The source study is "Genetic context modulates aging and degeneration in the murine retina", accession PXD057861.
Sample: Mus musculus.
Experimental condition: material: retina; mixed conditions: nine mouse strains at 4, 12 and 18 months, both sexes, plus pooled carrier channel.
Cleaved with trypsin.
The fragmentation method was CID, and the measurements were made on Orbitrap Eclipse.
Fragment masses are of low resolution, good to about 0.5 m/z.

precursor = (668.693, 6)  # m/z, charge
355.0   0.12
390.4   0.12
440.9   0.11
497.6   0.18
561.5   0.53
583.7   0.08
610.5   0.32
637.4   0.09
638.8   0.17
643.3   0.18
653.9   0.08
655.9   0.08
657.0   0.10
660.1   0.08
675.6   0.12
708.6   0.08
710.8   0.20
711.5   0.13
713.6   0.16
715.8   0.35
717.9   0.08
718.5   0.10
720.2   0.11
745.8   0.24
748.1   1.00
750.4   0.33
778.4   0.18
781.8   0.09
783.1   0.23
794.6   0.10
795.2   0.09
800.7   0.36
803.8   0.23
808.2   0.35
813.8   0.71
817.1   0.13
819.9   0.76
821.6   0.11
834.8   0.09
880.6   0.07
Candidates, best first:
1. [TMTpro]-FGQAATMEGIGAIGGTPPAFNRPAPGAEFAPNK[TMTpro]R: 90%
Calculated mass: 4006.1133 Da
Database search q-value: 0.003
Source protein: Non-POU domain-containing octamer-binding protein (Nono, Q99K48)
Location: 437-470
Precursor neutral mass: 4006.114 Da
Order not shown by the fragments: F1-Q3, A5-T6, M7-I10, G11-G14, G15-T16, P18-R34
Assignments:
355.0   0.12 <?>
390.4   0.12 <?>
440.9   0.11 <?>
497.6   0.18 <?>
561.5   0.53 <?>
583.7   0.08 <?>
610.5   0.32 <?>
637.4   0.09 <b3>
638.8   0.17 <?>
643.3   0.18 <?>
653.9   0.08 <?>
655.9   0.08 <b10²⁺>
657.0   0.10 <?>
660.1   0.08 <?>
675.6   0.12 <?>
708.6   0.08 <b4>
710.8   0.20 <?>
711.5   0.13 <?>
713.6   0.16 <?>
715.8   0.35 <y17³⁺>
717.9   0.08 <?>
718.5   0.10 <?>
720.2   0.11 <?>
745.8   0.24 <?>
748.1   1.00 <y18³⁺>
750.4   0.33 <?>
778.4   0.18 <?>
781.8   0.09 <?>
783.1   0.23 <?>
794.6   0.10 <?>
795.2   0.09 <?>
800.7   0.36 <y20³⁺>
803.8   0.23 <?>
808.2   0.35 <?>
813.8   0.71 <?>
817.1   0.13 <?>
819.9   0.76 <?>
821.6   0.11 <?>
834.8   0.09 <?>
880.6   0.07 <b6>